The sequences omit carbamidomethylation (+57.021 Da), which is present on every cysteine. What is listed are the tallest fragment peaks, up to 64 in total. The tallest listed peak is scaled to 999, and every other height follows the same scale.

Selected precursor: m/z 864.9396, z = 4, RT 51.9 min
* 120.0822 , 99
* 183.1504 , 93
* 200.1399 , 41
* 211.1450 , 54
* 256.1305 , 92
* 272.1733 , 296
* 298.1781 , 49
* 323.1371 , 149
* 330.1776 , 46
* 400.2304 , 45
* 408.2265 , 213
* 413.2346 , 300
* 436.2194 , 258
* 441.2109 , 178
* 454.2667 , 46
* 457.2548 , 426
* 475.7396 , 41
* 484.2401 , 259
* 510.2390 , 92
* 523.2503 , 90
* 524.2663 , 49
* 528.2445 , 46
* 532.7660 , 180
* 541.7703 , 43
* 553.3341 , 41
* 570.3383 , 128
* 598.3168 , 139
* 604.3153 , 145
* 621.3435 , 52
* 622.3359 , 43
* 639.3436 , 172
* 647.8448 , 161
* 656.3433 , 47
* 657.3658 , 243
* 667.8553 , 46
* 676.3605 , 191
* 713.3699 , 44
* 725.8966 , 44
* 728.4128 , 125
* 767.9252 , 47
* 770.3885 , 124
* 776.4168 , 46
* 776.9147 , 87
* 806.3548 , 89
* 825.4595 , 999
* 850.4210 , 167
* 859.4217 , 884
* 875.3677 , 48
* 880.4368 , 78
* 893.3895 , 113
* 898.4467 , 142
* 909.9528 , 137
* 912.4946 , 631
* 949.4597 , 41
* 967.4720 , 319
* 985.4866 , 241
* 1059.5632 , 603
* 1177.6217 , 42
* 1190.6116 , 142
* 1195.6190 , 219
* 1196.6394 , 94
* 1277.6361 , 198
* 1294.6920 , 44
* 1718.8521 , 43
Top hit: QPNISVMQSPLVGVTSTPGTGQSMFSPASIGQPR [99%]
Chemical formula: C148H242N42O49S2
Calculated monoisotopic mass: 3455.7177 Da
Bonds covered: 19 of 33
Protein match: Nucleoporin NUP35 (NUP35, Q8NFH5)
Peak assignments:
272.1733: y2
400.2304: y3
457.2548: y4
570.3383: y5
657.3658: y6
728.4128: y7
825.4595: y8
413.2346: y8²⁺
912.4946: y9
1059.5632: y10
1190.6116: y11
1277.6361: y12
859.4217: y17²⁺
909.9528: y18²⁺
639.3436: b6
770.3885: b7
898.4467: b8
985.4866: b9
1195.6190: b11
1294.6920: b12
850.4210: y17-H2O²⁺
323.1371: b3-NH3
436.2194: b4-NH3
523.2503: b5-NH3
621.3435: b6-H2O
880.4368: b8-H2O
967.4720: b9-H2O
1177.6217: b11-H2O
183.1504: internal PL-CO
211.1450: internal PL
256.1305: internal TPG
298.1781: internal SPL
441.2109: internal PGTGQ
528.2445: internal PGTGQS
120.0822: Imm-F

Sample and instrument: The origin of the sample is Homo sapiens. Enzymatic digestion was performed using trypsin. Fragmentation mode: HCD.